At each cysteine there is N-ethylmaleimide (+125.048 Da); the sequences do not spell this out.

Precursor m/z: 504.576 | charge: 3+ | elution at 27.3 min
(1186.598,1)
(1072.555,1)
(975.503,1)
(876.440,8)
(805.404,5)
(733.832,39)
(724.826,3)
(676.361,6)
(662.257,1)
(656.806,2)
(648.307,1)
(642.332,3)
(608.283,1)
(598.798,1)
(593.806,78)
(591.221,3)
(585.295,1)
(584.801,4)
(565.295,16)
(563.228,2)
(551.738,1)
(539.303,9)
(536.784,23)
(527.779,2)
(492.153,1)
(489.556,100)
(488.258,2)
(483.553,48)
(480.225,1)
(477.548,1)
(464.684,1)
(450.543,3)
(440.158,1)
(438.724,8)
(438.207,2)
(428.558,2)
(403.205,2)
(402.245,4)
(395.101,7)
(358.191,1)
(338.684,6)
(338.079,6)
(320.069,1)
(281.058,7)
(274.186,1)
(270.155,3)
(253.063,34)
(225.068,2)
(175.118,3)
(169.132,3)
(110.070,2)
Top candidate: CPGGPVAEHHQVR (confidence 0.99)
Formula: C64H98N22O19S; Monoisotopic mass: 1510.7099 Da; Bonds covered: 12 of 12; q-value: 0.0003; Observed mass: 1510.706 Da
Assignments: {"175.12": "y1", "274.19": "y2", "402.25": "y3", "539.30": "y4", "270.16": "y4(2+)", "676.36": "y5", "338.68": "y5(2+)", "805.40": "y6", "403.21": "y6(2+)", "876.44": "y7", "438.72": "y7(2+)", "975.50": "y8", "488.26": "y8(2+)", "1072.56": "y9", "536.78": "y9(2+)", "565.30": "y10(2+)", "1186.60": "y11", "593.81": "y11(2+)", "642.33": "y12(2+)", "428.56": "y12(3+)", "440.16": "b4", "527.78": "y9-18(2+)", "584.80": "y11-18(2+)", "585.30": "y11-17(2+)", "110.07": "imm. H"}

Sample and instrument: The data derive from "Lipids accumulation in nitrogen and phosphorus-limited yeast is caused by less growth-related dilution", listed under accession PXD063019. Organisms in this study: Yarrowia lipolytica and Rhodotorula toruloides. The sample: strain: IFO0880; material: cells; method: label-free data-dependent acquisition, Orbitrap Fusion Lumos. Protein cleavage by trypsin. Note that fragmentation was by HCD.